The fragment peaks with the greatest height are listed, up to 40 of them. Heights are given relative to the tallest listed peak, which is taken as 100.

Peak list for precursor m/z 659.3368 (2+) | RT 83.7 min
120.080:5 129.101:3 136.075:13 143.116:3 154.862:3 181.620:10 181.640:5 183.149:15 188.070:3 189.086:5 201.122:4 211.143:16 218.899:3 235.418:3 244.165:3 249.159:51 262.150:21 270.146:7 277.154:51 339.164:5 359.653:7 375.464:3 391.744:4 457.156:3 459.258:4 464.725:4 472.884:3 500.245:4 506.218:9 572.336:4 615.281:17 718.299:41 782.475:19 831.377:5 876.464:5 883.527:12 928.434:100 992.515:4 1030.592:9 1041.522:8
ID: IYIPLPDEDSR [firm]
Modifications: none; Chemical formula: C59H92N14O20; Error: -1.7 ppm; Explained intensity: 70%; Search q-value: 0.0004; Cleavage: one end was not made by the enzyme; Order not fixed by the main ion series: I1-Y2, P6-D7, E8-D9, S10-R11
Annotated peaks: {"immonium Y": 136.075, "internal-IP-CO": 183.149, "internal-IP": 211.143, "a2+": 249.159, "y2+": 262.150, "b2+": 277.154, "y6++": 359.653, "internal-PDED": 457.156, "y8++": 464.725, "y4+": 506.218, "y6+": 718.299, "y7+": 831.377, "y8+": 928.434, "y9+": 1041.522}

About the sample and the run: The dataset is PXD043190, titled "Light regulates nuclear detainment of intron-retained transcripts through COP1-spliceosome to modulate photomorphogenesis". The sample is from Arabidopsis thaliana. The study asks how light and the E3 ligase COP1 control intron retention and nuclear detainment of intron-retained transcripts through the spliceosome during Arabidopsis seedling photomorphogenesis. For this proteomics part, tagged dominant cop1-6 suppressor proteins (DCS1–DCS6) were immunoprecipitated from overexpression lines, and co-purified proteins were identified to define the DCS interactomes and their links to the spliceosome. Sample details: genotype: DCS2 overexpression (YFP tag); treatment: immunoprecipitation bait DCS2 (YFP tag). Peptides were generated by digestion with trypsin. Spectra were recorded on Orbitrap Fusion using HCD fragmentation.